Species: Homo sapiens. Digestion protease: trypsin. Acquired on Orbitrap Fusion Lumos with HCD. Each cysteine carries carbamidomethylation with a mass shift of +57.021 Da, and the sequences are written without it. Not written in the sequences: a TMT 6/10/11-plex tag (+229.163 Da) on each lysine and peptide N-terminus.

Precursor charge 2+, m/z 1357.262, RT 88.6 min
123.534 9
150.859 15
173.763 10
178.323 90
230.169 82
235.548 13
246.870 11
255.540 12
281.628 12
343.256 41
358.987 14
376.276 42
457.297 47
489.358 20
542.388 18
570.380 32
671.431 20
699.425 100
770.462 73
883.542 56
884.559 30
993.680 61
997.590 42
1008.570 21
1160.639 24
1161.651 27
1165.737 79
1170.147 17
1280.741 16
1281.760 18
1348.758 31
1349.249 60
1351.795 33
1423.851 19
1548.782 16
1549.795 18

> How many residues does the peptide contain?
Number of residues: 18.

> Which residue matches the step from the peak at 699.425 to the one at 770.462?
Observed 71.037, residue mass 71.037, matched to alanine (A).

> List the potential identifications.
1. LNLEAINYMAADGDFKIK: 99%

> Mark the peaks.
ion	m/z
cleaved tag	230.169
b1	343.256
y1	376.276
b2	457.297
y2	489.358
a3	542.388
b3	570.380
a4	671.431
b4	699.425
b5	770.462
b6	883.542
y4	993.680
b7	997.590
b8	1160.639
b8 13C	1161.651
y6	1165.737
y7	1280.741
precursor-NH3++	1348.758
precursor-NH3++ 13C	1349.249
y8	1351.795
b12	1548.782
b12 13C	1549.795

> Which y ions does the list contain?
y1, y2, y4, y6, y7 and y8.

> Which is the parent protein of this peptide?
Galectin-1 (LGALS1, P09382), residues 113 to 130.

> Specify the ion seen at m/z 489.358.
m/z 489.358 is assigned as y2, that is, the last 2 residues (IK), charge 1+.

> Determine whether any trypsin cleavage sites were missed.
missed=1; after K16.